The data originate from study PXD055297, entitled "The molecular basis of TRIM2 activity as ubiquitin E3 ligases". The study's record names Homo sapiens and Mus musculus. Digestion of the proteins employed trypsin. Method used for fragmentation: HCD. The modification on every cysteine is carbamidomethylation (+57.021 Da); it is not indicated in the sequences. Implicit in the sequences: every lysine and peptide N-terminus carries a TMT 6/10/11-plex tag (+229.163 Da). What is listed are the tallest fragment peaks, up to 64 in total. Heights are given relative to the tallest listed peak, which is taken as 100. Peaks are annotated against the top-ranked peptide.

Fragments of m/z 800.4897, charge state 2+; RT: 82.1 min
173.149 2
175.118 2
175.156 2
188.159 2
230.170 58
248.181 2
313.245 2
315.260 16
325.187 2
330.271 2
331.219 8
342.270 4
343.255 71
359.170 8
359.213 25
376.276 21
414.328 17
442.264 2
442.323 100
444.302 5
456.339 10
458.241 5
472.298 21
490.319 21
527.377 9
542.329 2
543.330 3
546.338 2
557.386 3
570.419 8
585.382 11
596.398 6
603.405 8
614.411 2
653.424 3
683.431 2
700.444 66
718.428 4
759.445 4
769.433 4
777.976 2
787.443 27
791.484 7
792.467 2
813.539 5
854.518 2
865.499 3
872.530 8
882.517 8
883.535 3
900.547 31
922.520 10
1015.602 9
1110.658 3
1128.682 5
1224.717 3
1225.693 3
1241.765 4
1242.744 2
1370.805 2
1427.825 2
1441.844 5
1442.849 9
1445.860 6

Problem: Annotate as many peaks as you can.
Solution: y1 at 376.276, y2 at 490.319, y3 at 603.405, y5 at 813.539, y7 at 1015.602, y8 at 1128.682, y9 at 1241.765, b1 at 359.213, b2 at 472.298, b3 at 585.382, b5 at 787.443, b8 at 1110.658, b9 at 1224.717, y4-NH3 at 683.431, y6-NH3 at 883.535, b5-H2O at 769.433, b6-H2O at 882.517, a1 at 331.219, a2 at 444.302, a3 at 557.386, a5 at 759.445, precursor-H2O²⁺ at 791.484, PLN internal at 325.187, cleaved tag at 230.170

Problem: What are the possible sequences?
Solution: ELLDSLPLNK
Certainty: 99%
Competing matches: nothing close

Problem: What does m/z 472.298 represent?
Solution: The peak at m/z 472.298 is b2: the first 2 residues (EL), charge 1+.